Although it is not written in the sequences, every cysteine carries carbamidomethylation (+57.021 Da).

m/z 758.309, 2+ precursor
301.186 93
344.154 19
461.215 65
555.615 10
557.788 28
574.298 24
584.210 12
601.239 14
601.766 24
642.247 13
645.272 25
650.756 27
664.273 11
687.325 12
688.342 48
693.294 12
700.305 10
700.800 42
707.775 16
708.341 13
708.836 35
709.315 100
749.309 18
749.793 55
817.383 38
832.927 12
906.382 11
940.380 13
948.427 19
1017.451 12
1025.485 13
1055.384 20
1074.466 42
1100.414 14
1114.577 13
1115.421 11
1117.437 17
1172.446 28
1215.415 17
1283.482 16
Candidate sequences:
  TNQGS(ph)MENLCPGK (high)
Modified residues: phosphorylation on S5; Chemical formula: C56H95N18O25PS2; Bonds covered: 10 of 12; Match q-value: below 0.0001; From protein: Inositol hexakisphosphate and diphosphoinositol-pentakisphosphate kinase 1 (PPIP5K1, Q6PFW1); Protein's organism: Homo sapiens; Precursor neutral mass: 1514.603 Da; Residues whose order the peaks leave open: P11-K13
Marked peaks: precursor-H3PO4²⁺ 709.315; y3 301.186; y4 461.215; precursor-NH3²⁺ 749.793; y6 688.342; y10-H3PO4 1074.466; y7 817.383; y10 1172.446; y11²⁺ 650.756; y11-H3PO4²⁺ 601.766; y5 574.298; b9 1055.384; b3 344.154; y8 948.427; b10 1215.415; b10-H3PO4 1117.437; y11-NH3 1283.482; y12²⁺ 707.775; b6-H3PO4 601.239; y11-NH3²⁺ 642.247; y9-H3PO4 1017.451; y9 1115.421

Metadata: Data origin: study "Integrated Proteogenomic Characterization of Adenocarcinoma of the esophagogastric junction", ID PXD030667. Species of origin: Homo sapiens. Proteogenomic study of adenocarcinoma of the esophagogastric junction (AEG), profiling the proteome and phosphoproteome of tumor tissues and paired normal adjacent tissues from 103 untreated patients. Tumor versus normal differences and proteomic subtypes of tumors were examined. The protease used was trypsin. Note that the instrument was autoflex.